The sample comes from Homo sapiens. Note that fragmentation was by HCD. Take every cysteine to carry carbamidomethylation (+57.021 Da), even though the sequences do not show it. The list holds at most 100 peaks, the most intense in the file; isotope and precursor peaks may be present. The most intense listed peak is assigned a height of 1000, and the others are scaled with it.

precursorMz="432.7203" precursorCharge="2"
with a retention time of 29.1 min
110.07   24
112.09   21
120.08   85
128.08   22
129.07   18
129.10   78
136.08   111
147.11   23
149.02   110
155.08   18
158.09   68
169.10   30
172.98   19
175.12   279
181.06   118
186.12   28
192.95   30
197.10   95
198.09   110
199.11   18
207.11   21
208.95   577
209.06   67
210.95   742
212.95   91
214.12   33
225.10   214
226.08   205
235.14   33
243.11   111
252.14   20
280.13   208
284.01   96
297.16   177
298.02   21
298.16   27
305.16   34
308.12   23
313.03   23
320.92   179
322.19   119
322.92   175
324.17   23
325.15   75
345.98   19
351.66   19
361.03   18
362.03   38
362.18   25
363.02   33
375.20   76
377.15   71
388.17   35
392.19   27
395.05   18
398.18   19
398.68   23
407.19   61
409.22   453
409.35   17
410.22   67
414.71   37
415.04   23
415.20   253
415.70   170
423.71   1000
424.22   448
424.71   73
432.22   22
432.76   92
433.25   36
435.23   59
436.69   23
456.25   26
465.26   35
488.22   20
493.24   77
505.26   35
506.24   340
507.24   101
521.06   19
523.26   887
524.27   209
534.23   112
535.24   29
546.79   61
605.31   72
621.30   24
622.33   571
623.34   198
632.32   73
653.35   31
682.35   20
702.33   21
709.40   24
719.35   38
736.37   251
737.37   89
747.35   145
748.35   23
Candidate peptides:
#1 QNVNSFR (prob. 0.99)
Modified residues: none
Elemental formula: C36H57N13O12
Mass error: +1.3 ppm
Explained intensity: 53%
Bonds covered: 6 of 6
Protein's organism: Homo sapiens
Precursor neutral mass: 863.426 Da
What each peak is: 112.09 = imm(R-NH3); 120.08 = imm(F); 158.09 = y1-NH3; 175.12 = y1; 186.12 = int(NV-CO); 214.12 = int(NV); 225.10 = b2-H2O; 226.08 = b2-NH3; 243.11 = b2; 305.16 = y2-NH3; 322.19 = y2; 324.17 = b3-H2O; 325.15 = b3-NH3; 392.19 = y3-NH3; 409.22 = y3; 410.22 = y3 iso1; 423.71 = precursor-H2O 2+; 424.22 = precursor-H2O 2+ iso1; 505.26 = y4-H2O; 506.24 = y4-NH3; 507.24 = y4-NH3 iso1; 523.26 = y4; 524.27 = y4 iso1; 605.31 = y5-NH3; 622.33 = y5; 623.34 = y5 iso1; 719.35 = y6-NH3; 736.37 = y6; 737.37 = y6 iso1